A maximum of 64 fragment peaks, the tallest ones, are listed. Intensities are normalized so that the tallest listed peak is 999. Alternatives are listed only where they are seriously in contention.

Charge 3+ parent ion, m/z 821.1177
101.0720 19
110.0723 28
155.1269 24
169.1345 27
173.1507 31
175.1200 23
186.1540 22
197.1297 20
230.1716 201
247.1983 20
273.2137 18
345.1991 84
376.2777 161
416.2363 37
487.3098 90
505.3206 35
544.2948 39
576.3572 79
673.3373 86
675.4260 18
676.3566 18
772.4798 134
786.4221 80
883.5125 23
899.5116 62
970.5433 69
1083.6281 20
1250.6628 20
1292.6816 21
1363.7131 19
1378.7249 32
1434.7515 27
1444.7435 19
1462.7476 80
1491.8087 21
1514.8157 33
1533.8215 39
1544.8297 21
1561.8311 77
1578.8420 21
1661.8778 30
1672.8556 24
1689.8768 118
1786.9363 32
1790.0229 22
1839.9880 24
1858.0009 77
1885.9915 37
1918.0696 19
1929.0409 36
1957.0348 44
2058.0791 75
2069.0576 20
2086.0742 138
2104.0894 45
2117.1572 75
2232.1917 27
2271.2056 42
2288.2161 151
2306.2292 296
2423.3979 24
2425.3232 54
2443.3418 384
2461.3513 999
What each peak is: nothing assigned
Candidates: unidentified
Neutral mass: 2460.331 Da

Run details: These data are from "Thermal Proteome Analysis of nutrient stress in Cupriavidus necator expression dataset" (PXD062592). Taxon: Cupriavidus necator H16. Sample details: strain: H16; material: cells. The digesting enzyme was trypsin. Instrument used: Q Exactive. Where isotope peaks gave a fragment's charge, it was converted to its singly charged m/z.